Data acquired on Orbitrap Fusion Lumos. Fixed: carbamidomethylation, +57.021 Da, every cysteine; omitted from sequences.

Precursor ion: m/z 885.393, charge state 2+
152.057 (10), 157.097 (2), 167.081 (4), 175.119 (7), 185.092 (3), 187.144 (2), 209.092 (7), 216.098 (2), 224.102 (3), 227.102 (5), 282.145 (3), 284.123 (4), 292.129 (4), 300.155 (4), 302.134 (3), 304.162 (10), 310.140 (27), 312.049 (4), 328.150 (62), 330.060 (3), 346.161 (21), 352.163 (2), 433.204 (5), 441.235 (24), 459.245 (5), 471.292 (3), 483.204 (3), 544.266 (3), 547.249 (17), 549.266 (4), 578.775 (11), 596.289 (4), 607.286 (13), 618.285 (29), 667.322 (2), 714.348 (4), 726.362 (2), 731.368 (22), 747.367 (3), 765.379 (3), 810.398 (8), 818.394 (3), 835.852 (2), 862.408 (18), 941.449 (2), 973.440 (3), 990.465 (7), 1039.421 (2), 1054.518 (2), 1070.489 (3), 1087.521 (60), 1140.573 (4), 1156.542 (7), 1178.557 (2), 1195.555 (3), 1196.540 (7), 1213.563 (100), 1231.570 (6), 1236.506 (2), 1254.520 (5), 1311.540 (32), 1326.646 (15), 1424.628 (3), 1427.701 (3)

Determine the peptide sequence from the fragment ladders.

A neutral mass of 1768.771 Da follows from the precursor at m/z 885.393 with charge 2+.

From the C-terminus, the y series, with water plus one proton (19.018) as its origin:
y1 175.119: +156.101 = R
y2 304.162: +129.043 = E
y3 433.204: +129.042 = E
y4 547.249: +114.045 = N
y5 618.285: +71.036 = A
y6 731.368: +113.083 = L/I
y7 862.408: +131.040 = M
y8 990.465: +128.057 = Q
y9 1087.521: +97.056 = P
y10 1254.520: +166.999 = S(+79.97)
y11 1311.540: +57.020 = G
y12 1424.628: +113.088 = L/I
Delta (MH+ - last y): 345.15 = an unread stretch

b-ion ladder, read starting at the N-terminus, from a single proton (1.007):
b? 346.161: +345.154 = an unread stretch
b? 459.245: +113.084 = L/I
b? 1039.421: +580.176 = an unread stretch

The steps fix {345.154}LGS(ph)PQMLANEER, where a mass stands for residues that they leave open. L = Leu or Ile.

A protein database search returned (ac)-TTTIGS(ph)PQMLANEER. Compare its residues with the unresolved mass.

(ac)-TTT accounts for the 345.154 gap (calc. 345.154).
Whole peptide: calculated 1768.770 Da, measured 1768.771.

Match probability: 99%
Matched peaks: y1 at 175.119, y2 at 304.162, y3 at 433.204, y4 at 547.249, y5 at 618.285, y6 at 731.368, y7 at 862.408, y8 at 990.465, y9 at 1087.521, y9(2+) at 544.266, y10 at 1254.520, y11 at 1311.540, y12 at 1424.628, b3 at 346.161, b4 at 459.245, b9 at 1039.421, y6-NH3 at 714.348, y8-NH3 at 973.440, y9-NH3 at 1070.489, y10-H3PO4 at 1156.542, y10-H2O at 1236.506, y10-H3PO4(2+) at 578.775, y11-H3PO4 at 1213.563, y11-H3PO4(2+) at 607.286, y12-H3PO4 at 1326.646, y13-H3PO4 at 1427.701, b2-H2O at 227.102, b3-H2O at 328.150, b4-H2O at 441.235, b8-H3PO4 at 810.398, b10-H3PO4 at 1054.518